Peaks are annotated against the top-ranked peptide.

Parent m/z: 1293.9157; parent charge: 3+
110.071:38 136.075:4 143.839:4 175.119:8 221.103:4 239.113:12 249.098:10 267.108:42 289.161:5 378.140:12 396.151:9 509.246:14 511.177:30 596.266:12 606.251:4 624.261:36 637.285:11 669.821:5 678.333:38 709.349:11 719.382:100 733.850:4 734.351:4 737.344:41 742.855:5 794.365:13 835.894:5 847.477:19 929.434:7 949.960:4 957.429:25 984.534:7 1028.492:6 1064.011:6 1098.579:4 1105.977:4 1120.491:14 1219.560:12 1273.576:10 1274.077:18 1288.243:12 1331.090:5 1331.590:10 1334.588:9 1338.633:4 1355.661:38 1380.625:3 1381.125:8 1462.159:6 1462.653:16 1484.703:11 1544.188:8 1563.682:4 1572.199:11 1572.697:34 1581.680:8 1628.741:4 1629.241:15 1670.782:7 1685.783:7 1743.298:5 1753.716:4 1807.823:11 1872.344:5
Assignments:
y1+: 175.119
y2+: 289.161
y4+: 509.246
y6+: 719.382
y7+: 847.477
y8+: 984.534
y9+: 1098.579
y11+: 1355.661
y11++: 678.333
y12+: 1484.703
y12++: 742.855
y13+: 1670.782
y13++: 835.894
y17++: 1028.492
y18++: 1064.011
y21++: 1273.576
y22++: 1331.090
y23++: 1380.625
y24++: 1462.159
y26++: 1572.199
y27++: 1628.741
b2+: 267.108
b3+: 396.151
b4+: 511.177
b5+: 624.261
b6+: 737.344
b7+: 794.365
b8+: 957.429
b9+: 1120.491
b10+: 1219.560
b11+: 1334.588
b14+: 1753.716
y11-NH3+: 1338.633
y11-NH3++: 669.821
y12-H2O++: 733.850
y26-NH3++: 1563.682
b2-H2O+: 249.098
b3-H2O+: 378.140
b5-H2O+: 606.251
a2+: 239.113
a5+: 596.266
a6+: 709.349
a8+: 929.434
precursor-NH3+++: 1288.243
int. PC(+57.02)NHK: 637.285
imm(H): 110.071
imm(Y): 136.075
y12-H2O++ isotope: 734.351
y21++ isotope: 1274.077
y22++ isotope: 1331.590
y23++ isotope: 1381.125
y24++ isotope: 1462.653
y26++ isotope: 1572.697
Possible identities:
1) HEEDLLGYYVDC(+57.02)C(+57.02)VAGTNLWEPC(+57.02)NHKPIGYNR 99%
Modified residues: carbamidomethylation on C12, carbamidomethylation on C13 and carbamidomethylation on C23
Formula: C169H247N47O53S3
Bond coverage: 22 of 31
Neutral mass: 3878.725 Da
Order not shown by the fragments: H1-E2, C12-V14, G16-L19, P22-C23, P27-I28, G29-Y30

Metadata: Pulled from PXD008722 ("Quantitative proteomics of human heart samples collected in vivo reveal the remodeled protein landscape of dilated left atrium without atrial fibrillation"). The sample originates from Homo sapiens. Recorded for this sample: material: right atrium biopsy; clinical group: mitral valve regurgitation; fraction: 12. Cleavage enzyme: trypsin. MS instrument: Q Exactive | fragmentation: HCD.